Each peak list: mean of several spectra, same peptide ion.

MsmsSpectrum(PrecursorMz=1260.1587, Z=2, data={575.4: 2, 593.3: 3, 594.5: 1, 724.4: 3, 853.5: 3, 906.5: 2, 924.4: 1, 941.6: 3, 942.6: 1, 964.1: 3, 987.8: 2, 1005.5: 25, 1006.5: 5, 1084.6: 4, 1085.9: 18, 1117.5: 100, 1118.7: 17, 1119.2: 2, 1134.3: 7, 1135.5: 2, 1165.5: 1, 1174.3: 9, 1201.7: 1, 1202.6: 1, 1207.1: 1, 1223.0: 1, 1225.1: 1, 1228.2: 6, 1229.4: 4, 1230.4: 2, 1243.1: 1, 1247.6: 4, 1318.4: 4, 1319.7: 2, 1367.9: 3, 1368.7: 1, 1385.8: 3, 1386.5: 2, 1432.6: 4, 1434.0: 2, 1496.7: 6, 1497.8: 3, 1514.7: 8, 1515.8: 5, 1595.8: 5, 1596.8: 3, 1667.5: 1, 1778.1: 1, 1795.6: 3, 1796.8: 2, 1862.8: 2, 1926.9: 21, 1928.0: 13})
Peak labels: y6 (724.4), y9 (1005.5), y11 (1247.6), y13 (1432.6), y14 (1595.8), y17 (1926.9), y17++ (964.1), y21++ (1174.3), b6 (593.3), b8 (853.5), b13 (1385.8), b14 (1514.7), b6-H2O (575.4), b9-H2O (906.5), b14-H2O (1496.7), y20++ or y10-NH3 (1117.5), y9 13C (1006.5), b14 13C (1515.8), y14 13C (1596.8), y17 13C (1928.0)
Top candidate: ATLPPLPYAYNALEPALSETIM[Oxidation]K
Assignment confidence: 99%
Chemical formula: C116H183N25O35S | Calculated monoisotopic mass: 2518.3029 Da | Bonds covered: 9 of 22 | Source protein: Superoxide dismutase [Mn], mitochondrial (sod2, Q9UQX0) | Location: 26-48 | Taxon: Schizosaccharomyces pombe | Residues the ladder does not order: A1-T2, L3-L6, P7-Y8, N11-A12, P15-L17, S18-K23

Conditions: Sample species: Schizosaccharomyces pombe. How were the ions fragmented? By CID. Fragments were measured at unit resolution, so match them within 0.5 m/z.